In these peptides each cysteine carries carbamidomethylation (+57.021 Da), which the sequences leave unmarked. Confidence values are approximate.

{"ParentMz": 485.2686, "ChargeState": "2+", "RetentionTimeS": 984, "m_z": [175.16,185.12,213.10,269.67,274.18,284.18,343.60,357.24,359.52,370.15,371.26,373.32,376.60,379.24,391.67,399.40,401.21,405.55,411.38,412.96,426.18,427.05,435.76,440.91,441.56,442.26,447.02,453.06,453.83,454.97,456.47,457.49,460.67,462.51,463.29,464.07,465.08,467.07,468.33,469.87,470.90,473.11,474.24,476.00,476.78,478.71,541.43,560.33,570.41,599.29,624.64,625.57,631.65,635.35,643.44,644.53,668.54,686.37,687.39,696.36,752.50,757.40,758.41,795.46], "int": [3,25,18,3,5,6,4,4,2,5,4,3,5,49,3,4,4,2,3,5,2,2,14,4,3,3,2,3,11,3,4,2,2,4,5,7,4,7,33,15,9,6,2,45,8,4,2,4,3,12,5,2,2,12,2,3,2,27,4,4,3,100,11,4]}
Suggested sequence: VIASMGHVR (confidence 99%)
Chemical formula: C41H72N14O11S
Calculated monoisotopic mass: 968.5226 Da
Precursor mass error: +0.1 ppm
Share of listed intensity explained: 64%
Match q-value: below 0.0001
Observed mass: 968.523 Da
Annotated peaks: 757.40 -> y7; 379.24 -> y7++; 476.00 -> p-H2O++; 468.33 -> y4; 686.37 -> y6; 185.12 -> a2; 213.10 -> b2; 435.76 -> y8++; 599.29 -> y5; 758.41 -> y7 13C; 284.18 -> b3; 274.18 -> y2; 696.36 -> b7; 687.39 -> y6 13C; 795.46 -> b8; 411.38 -> y3; 175.16 -> y1

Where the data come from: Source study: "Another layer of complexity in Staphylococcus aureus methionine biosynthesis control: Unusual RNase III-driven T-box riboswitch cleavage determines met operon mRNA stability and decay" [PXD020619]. The origin of the sample is Staphylococcus aureus subsp. aureus str. Newman. Conditions of this sample: strain: Newman; material: cells; medium: chemically defined medium without methionine; treatment: methionine addition after methionine deprivation; dose: 10 mM methionine; time: 60 min after methionine addition; method: Orbitrap Elite, label-free. Proteolysis: trypsin. The data were collected using CID fragmentation. MS2 resolution: low (0.5 m/z tolerance).